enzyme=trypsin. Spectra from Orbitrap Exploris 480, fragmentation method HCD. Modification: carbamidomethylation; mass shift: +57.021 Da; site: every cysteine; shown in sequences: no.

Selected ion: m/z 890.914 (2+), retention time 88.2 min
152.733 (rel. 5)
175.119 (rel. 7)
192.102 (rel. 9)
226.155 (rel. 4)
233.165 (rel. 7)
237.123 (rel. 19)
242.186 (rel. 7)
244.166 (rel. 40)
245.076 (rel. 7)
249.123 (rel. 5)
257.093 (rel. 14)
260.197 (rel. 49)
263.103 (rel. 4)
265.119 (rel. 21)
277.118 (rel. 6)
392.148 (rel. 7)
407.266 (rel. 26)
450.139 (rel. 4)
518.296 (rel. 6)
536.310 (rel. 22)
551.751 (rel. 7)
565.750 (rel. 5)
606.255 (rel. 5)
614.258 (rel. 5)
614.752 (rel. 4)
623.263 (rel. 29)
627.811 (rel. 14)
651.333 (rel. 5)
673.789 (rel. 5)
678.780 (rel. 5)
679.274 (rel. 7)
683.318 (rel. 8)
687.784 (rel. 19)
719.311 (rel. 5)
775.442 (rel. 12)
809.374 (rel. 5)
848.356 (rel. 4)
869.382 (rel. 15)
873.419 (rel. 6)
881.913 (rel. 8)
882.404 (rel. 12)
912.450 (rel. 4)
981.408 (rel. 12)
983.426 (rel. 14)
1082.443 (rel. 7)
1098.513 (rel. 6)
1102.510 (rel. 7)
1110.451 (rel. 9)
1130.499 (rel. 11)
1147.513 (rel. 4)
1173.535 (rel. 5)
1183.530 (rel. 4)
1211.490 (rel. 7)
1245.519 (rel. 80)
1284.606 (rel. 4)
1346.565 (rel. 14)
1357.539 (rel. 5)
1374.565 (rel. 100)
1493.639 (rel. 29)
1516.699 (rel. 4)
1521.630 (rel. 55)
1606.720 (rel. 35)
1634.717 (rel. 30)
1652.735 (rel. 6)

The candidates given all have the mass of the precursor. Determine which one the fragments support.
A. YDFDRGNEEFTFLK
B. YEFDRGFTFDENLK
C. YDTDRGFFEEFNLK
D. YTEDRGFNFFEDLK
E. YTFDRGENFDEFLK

E: YTFDRGENFDEFLK. Matched fragment ions of the b and y series: 7 for A, 4 for B, 4 for C, 12 for D and 20 for E.

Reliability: very high
Marked peaks: a(2) at 237.123; y(2)-H2O at 242.186; DE internal at 245.076; TF internal at 249.123; y(2) at 260.197; FD internal at 263.103; b(2) at 265.119; EF internal at 277.118; FDE internal at 392.148; y(3) at 407.266; y(4)-H2O at 518.296; y(4) at 536.310; b(9)²⁺ at 565.750; b(10)-H2O²⁺ at 614.258; b(10)-NH3²⁺ at 614.752; b(10)²⁺ at 623.263; y(10)²⁺ at 627.811; y(5) at 651.333; b(11)-H2O²⁺ at 678.780; b(11)-NH3²⁺ at 679.274; b(5) at 683.318; b(11)²⁺ at 687.784; b(7) at 869.382; precursor-H2O²⁺ at 881.913; precursor-NH3²⁺ at 882.404; y(7) at 912.450; b(8) at 983.426; y(9) at 1098.513; b(9) at 1130.499; b(10) at 1245.519; a(11) at 1346.565; b(11)-NH3 at 1357.539; b(11) at 1374.565; a(12) at 1493.639; y(12) at 1516.699; b(12) at 1521.630; a(13) at 1606.720; b(13) at 1634.717